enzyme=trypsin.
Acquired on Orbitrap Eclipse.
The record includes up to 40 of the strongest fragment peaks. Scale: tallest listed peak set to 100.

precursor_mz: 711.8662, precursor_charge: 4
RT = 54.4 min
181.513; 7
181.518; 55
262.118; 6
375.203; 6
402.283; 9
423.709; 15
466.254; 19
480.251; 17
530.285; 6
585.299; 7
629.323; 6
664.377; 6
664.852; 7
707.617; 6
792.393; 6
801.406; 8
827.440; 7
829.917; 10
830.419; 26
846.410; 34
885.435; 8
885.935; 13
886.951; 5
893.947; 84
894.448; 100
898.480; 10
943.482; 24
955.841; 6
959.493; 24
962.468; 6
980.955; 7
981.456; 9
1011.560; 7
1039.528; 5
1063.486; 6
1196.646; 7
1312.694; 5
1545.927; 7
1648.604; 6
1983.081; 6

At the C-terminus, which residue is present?
K, that is, lysine.

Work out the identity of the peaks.
894.448,y16++ isotope
893.947,y16++
846.410,b7
943.482,y17++
959.493,b8
480.251,b8++
423.709,b7++
885.935,y16-NH3++ isotope
898.480,y7
829.917,y14++
402.283,y3
801.406,y13++
885.435,y16-NH3++
1011.560,y8
1196.646,y10
827.440,y6
585.299,b11-NH3++
262.118,b2
629.323,y17+++
664.377,y5
375.203,b3

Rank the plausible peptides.
FNLKDNNLVGAGQYNGQLAYFDVRK
Confidence: 99%

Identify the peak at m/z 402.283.
It is y3 at m/z 402.283: the last 3 residues (VRK), charge 1+.

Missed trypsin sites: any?
missed=2; after K4 and R24.

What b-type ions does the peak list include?
b2, b3, b7 and b8.